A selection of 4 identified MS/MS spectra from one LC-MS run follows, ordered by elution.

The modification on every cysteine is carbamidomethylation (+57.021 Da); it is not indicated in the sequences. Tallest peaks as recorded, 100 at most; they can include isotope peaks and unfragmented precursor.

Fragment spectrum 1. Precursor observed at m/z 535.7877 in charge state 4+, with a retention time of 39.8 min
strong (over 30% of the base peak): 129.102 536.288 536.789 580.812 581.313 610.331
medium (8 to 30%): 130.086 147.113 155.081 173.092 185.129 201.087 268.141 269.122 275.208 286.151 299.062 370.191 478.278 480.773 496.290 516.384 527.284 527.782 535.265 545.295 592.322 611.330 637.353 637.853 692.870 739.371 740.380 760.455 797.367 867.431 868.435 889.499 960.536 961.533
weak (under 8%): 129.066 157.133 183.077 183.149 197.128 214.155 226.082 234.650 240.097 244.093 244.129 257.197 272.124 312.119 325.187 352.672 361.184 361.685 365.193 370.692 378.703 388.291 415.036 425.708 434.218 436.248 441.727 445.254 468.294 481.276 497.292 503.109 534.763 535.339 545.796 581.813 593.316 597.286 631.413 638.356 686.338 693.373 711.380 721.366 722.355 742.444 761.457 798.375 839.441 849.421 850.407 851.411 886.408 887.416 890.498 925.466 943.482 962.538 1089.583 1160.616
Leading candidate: ERPLNEQIAEAEEDKIKK
P(correct): 99%
Ions assigned: y1 (147.11); y2 (275.21); y3 (388.29); y4 (516.38); y5 (631.41); y6 (760.46); y7 (889.50); y7 2+ (445.25); y8 (960.54); y8 2+ (480.77); y9 (1089.58); y9 2+ (545.30); y10 (1160.62); y10 2+ (580.81); y11 2+ (637.35); b2 (286.15); b4 (496.29); b5 (610.33); b6 (739.37); b6 2+ (370.19); b7 (867.43); b7 2+ (434.22); y1-H2O (129.10); y1-NH3 (130.09); y2-H2O (257.20); y6-H2O (742.44); y7-H2O 2+ (436.25); y12-NH3 2+ (692.87); b2-H2O (268.14); b2-NH3 (269.12); b3-H2O (365.19); b4-H2O (478.28); b5-H2O (592.32); b6-H2O (721.37); b6-H2O 2+ (361.18); b7-H2O (849.42); b7-NH3 (850.41); b7-NH3 2+ (425.71); a4 (468.29); a6 (711.38); a7 (839.44); internal IA-CO (157.13); internal AE-CO (173.09); internal AE-H2O (183.08); internal IA (185.13); internal AE (201.09); internal NE-H2O (226.08); internal NE (244.09); internal DK (244.13); internal AEA (272.12); internal PLN (325.19); b6-H2O 2+ M+1 (361.69); b6 2+ M+1 (370.69); y8 2+ M+1 (481.28); b4 M+1 (497.29); y9 2+ M+1 (545.80); y10 2+ M+1 (581.31); y10 2+ M+2 (581.81); b5 M+1 (611.33); y11 2+ M+1 (637.85); y11 2+ M+2 (638.36); y12-NH3 2+ M+1 (693.37); b6 M+1 (740.38); y6 M+1 (761.46); b7-NH3 M+1 (851.41); b7 M+1 (868.44); y7 M+1 (890.50); y8 M+1 (961.53); y8 M+2 (962.54)

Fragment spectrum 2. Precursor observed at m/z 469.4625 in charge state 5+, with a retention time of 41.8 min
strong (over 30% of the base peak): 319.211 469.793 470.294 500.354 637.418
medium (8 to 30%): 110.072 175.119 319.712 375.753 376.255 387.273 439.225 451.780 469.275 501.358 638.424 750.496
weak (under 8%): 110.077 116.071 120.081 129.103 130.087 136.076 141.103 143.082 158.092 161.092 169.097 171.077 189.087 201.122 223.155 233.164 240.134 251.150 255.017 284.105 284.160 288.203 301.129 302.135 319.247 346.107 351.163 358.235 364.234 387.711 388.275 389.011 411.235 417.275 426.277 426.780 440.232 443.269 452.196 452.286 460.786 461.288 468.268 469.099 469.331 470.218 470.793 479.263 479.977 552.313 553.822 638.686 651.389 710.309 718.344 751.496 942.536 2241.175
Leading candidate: GRTLSDYNIQKESTLHLVLR
P(correct): 90%
Ions assigned: y1 (175.12); y2 (288.20); y3 (387.27); y4 (500.35); y5 (637.42); y5 2+ (319.21); y6 (750.50); y6 2+ (375.75); y7 2+ (426.28); b3 2+ (158.09); y7-H2O 2+ (417.28); y8-H2O 2+ (460.79); b4-NH3 (411.24); internal ST-CO (161.09); internal ST-H2O (171.08); internal ST (189.09); internal LS (201.12); internal LH-CO (223.16); internal LH (251.15); internal LHL (364.23); H immonium (110.07); Y immonium (136.08); y5 2+ M+1 (319.71); y6 2+ M+1 (376.26); y3 M+1 (388.28); y7 2+ M+1 (426.78); y8-H2O 2+ M+1 (461.29); y4 M+1 (501.36); y5 M+1 (638.42); y6 M+1 (751.50)

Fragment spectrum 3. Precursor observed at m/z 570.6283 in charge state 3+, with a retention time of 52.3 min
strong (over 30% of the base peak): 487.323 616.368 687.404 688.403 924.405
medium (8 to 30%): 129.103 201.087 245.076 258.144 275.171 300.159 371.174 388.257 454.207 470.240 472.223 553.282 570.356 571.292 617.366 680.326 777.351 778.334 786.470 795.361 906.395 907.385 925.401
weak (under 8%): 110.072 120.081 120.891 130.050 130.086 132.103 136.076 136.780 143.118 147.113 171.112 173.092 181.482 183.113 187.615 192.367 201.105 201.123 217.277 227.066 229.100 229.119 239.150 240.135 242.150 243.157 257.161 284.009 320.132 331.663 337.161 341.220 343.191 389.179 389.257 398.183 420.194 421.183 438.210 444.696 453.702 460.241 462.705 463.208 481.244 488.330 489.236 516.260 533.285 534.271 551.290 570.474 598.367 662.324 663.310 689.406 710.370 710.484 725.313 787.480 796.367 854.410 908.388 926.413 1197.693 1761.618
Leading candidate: QAHTLEDEVAEVLQK
P(correct): 99%
Ions assigned: y1 (147.11); y2 (275.17); y3 (388.26); y4 (487.32); y5 (616.37); y6 (687.40); y7 (786.47); b3 (337.16); b4 (438.21); b5 (551.29); b7 (795.36); b7 2+ (398.18); b8 (924.41); b8 2+ (462.71); y1-H2O (129.10); y1-NH3 (130.09); y2-H2O (257.16); y2-NH3 (258.14); b3-NH3 (320.13); b4-H2O (420.19); b4-NH3 (421.18); b5-H2O (533.29); b5-NH3 (534.27); b6-H2O (662.32); b6-NH3 (663.31); b6-H2O 2+ (331.66); b7-H2O (777.35); b7-NH3 (778.33); b7-H2O 2+ (389.18); b8-H2O (906.40); b8-NH3 (907.39); b8-H2O 2+ (453.70); internal VA-CO (143.12); internal VA (171.11); internal AE-CO (173.09); internal AE (201.09); internal EV-CO (201.12); internal ED-H2O (227.07); internal EV (229.12); internal LQ (242.15); internal ED (245.08); internal VLQ (341.22); H immonium (110.07); y3 M+1 (389.26); b8 2+ M+1 (463.21); y4 M+1 (488.33); y5 M+1 (617.37); y6 M+1 (688.40); y6 M+2 (689.41); y7 M+1 (787.48); b7 M+1 (796.37); b8-NH3 M+1 (908.39); b8 M+1 (925.40); b8 M+2 (926.41)

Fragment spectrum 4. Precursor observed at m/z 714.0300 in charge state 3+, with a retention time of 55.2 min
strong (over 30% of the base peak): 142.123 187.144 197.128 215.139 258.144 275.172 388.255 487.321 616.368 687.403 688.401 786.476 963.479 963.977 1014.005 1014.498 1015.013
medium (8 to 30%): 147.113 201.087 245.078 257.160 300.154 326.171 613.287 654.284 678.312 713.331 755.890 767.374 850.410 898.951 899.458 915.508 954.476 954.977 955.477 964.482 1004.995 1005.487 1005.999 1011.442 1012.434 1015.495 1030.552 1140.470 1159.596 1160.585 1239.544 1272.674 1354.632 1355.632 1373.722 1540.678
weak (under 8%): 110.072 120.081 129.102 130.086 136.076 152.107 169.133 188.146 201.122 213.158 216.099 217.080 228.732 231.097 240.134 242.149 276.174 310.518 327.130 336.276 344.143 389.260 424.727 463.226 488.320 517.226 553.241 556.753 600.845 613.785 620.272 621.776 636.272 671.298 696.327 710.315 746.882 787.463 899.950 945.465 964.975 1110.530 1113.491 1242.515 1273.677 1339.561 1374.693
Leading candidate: ITESQAHTLEDEVAEVLQK
P(correct): 99%
Ions assigned: y1 (147.11); y2 (275.17); y3 (388.26); y4 (487.32); y5 (616.37); y6 (687.40); y7 (786.48); y8 (915.51); y9 (1030.55); y10 (1159.60); y11 (1272.67); y12 (1373.72); y13 2+ (755.89); y16 2+ (898.95); y17 2+ (963.48); y18 2+ (1014.01); b2 (215.14); b7 (767.37); b10 (1110.53); b11 2+ (613.29); b12 (1354.63); y1-H2O (129.10); y1-NH3 (130.09); y2-H2O (257.16); y2-NH3 (258.14); y13-H2O 2+ (746.88); y17-H2O 2+ (954.48); y18-H2O 2+ (1005.00); b2-H2O (197.13); b3-H2O (326.17); b8-H2O (850.41); a2 (187.14); internal AE (201.09); internal VL (213.16); internal SQ (216.10); internal TE (231.10); internal LQ (242.15); internal ED (245.08); internal EVA (300.15); internal DEV (344.14); H immonium (110.07); a2 M+1 (188.15); y2 M+1 (276.17); y3 M+1 (389.26); y4 M+1 (488.32); b11 2+ M+1 (613.79); y6 M+1 (688.40); y16 2+ M+1 (899.46); y17-H2O 2+ M+1 (954.98); y17-H2O 2+ M+2 (955.48); y17 2+ M+1 (963.98); y17 2+ M+2 (964.48); y17 2+ M+3 (964.98); y18 2+ M+1 (1014.50); y11 M+1 (1273.68); b12 M+1 (1355.63)

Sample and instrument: Organism of origin: Homo sapiens. Fragmentation was carried out by HCD.